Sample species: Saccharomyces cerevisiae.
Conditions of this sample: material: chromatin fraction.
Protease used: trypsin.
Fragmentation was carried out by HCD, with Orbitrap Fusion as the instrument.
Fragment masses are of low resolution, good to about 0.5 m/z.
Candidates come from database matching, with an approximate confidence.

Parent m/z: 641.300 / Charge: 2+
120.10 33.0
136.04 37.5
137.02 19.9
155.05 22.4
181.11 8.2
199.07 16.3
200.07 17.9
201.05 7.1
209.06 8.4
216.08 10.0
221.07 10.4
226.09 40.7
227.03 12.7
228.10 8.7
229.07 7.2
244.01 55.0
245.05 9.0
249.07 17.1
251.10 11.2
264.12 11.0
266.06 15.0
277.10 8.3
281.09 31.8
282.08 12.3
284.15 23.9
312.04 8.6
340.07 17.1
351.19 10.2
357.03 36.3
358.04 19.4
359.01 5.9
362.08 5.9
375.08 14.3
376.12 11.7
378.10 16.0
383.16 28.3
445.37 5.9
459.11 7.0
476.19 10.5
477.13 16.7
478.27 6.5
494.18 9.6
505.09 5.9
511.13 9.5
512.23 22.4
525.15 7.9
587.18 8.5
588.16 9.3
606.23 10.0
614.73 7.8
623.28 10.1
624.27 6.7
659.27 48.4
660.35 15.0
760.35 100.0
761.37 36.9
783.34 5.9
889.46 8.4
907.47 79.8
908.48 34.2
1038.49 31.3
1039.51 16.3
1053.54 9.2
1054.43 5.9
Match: ENMFTFEVEK[Label:13C(6)15N(2)]
Confidence: 0.99
Calculated monoisotopic mass: 1280.5838 Da
Cleavages seen: 8 of 9
Protein match: Threonine--tRNA ligase, cytoplasmic (THS1, P04801)
Taxon: Saccharomyces cerevisiae
Observed mass: 1280.585 Da
Interpreted peaks:
Imm-F 120.10
y1 155.05
a2 216.08
b2-18 226.09
b2 244.01
y2 284.15
b3-18 357.03
b3 375.08
y3 383.16
y7-18(2+) 445.37
a4 or y4-18 494.18
b4-17 505.09
y4 512.23
b5-17 606.23
b5 623.28
y5 659.27
y5 13C 660.35
y6 760.35
y6 13C 761.37
y7-18 889.46
y7 907.47
y7 13C 908.48
y8 1038.49
y8 13C 1039.51